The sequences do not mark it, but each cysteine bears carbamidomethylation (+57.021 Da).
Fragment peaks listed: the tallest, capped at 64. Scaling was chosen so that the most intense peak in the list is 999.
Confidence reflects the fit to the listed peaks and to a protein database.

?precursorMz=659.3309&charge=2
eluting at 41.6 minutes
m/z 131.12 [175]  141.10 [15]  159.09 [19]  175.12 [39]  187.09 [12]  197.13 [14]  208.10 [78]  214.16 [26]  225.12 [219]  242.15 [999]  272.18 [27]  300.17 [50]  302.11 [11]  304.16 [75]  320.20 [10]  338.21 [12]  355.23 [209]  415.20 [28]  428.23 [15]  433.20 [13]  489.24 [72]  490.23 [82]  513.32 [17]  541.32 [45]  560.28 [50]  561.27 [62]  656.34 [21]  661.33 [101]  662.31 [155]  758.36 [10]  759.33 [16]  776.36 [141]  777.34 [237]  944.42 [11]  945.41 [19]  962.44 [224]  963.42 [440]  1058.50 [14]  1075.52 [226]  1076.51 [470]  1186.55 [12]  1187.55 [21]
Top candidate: LQLWDTAGQER picked at isotope +1 - 0.20 or LQLWDTAGQ[Deamidated]ER - 0.20 or LQIWDTAGQ[Deamidated]ER - 0.20 or IQLWDTAGQ[Deamidated]ER - 0.20
Measured neutral mass: 1316.647 Da (M+1 peak)
Fragment assignments for the first candidate: [(159.09, "immonium W"), (175.12, "y1"), (214.16, "a2"), (225.12, "b2-NH3"), (242.15, "b2"), (272.18, "int LW-CO"), (300.17, "int LW"), (302.11, "int WD"), (304.16, "y2"), (338.21, "b3-NH3"), (355.23, "b3"), (415.20, "y3-NH3"), (428.23, "int QLW"), (489.24, "y4"), (513.32, "a4"), (541.32, "b4"), (560.28, "y5"), (656.34, "b5"), (661.33, "y6"), (759.33, "y7-NH3"), (776.36, "y7"), (944.42, "y8-H2O"), (945.41, "y8-NH3"), (962.44, "y8"), (1058.50, "y9-NH3"), (1075.52, "y9"), (1186.55, "y10-NH3"), (1187.55, "y10-NH3 isotope")]

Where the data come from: Sampled organism(s): Homo sapiens. Acquired with HCD fragmentation.